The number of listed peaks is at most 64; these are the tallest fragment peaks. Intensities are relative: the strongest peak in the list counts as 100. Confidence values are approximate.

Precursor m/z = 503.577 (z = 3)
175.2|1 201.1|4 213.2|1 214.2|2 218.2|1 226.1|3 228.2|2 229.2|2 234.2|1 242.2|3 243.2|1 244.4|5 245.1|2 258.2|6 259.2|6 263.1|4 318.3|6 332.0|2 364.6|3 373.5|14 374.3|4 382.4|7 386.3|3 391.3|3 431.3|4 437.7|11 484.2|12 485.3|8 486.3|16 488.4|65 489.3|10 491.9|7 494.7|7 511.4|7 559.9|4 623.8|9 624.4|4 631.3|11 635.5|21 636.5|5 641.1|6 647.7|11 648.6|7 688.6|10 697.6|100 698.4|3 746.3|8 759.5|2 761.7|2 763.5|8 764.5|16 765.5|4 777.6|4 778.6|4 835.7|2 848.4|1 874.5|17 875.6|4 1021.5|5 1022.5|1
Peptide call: RDPDFDQFPKFP
Match probability: 99%
Modifications: none
Monoisotopic mass: 1507.7096 Da
Explained intensity: 65%
Backbone bonds with an ion: 8 of 11
Neutral mass: 1507.709 Da
Stretches of unproven order: R1-D4
Marked peaks:
m/z 697.6: b11++
m/z 488.4: y4
m/z 635.5: y5
m/z 874.5: b7
m/z 484.2: b4
m/z 631.3: b5
m/z 437.7: b7++
m/z 489.3: y4 isotope
m/z 688.6: b11-H2O++
m/z 623.8: b10++
m/z 763.5: y6
m/z 746.3: b6
m/z 382.4: y6++
m/z 511.4: b8++
m/z 318.3: y5++
m/z 1021.5: b8
m/z 636.5: y5 isotope
m/z 875.6: b7 isotope
m/z 559.9: b9++
m/z 263.1: y2
m/z 391.3: y3
m/z 1022.5: b8 isotope

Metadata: Source organism: Staphylococcus aureus subsp. aureus str. Newman. Experimental condition: strain: Newman; material: cells; medium: chemically defined medium without methionine; treatment: methionine addition after methionine deprivation; dose: 10 mM methionine. Protease used: trypsin. The fragment scans are low resolution (about ±0.5 m/z).